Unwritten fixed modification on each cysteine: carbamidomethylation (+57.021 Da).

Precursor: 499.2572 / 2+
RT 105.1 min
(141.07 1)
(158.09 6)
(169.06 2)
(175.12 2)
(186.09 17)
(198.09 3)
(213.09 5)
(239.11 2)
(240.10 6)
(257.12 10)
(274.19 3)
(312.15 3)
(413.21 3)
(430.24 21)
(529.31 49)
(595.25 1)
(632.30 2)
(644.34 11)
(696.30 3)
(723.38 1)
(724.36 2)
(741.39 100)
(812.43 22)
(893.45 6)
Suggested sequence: NAAPDVPASR
Chance of being right: 0.99
Next best: none found
Monoisotopic mass: 996.4989 Da | Cleavages seen: 6 of 9 | Measured neutral mass: 996.500 Da
Annotation:
y1 +R	175.12
y4 +PAS	430.24
y5 +V	529.31
y6 +D	644.34
y7 +P	741.39
y8 +A	812.43
b2 +NA	186.09
b3 +A	257.12
y4-NH3	413.21
y7-H2O	723.38
y7-NH3	724.36
b2-NH3	169.06
b3-H2O	239.11
b3-NH3	240.10
a2	158.09
internal PD	213.09
internal PDV	312.15

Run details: The sample was taken from Schaalia odontolytica. Experimental condition: material: cell wall; medium: brain heart infusion (BHI) broth; time: 24 h growth; extract: mutanolysin-released cell wall proteins. Proteins were proteolysed with trypsin. The peptides were measured on Orbitrap Fusion.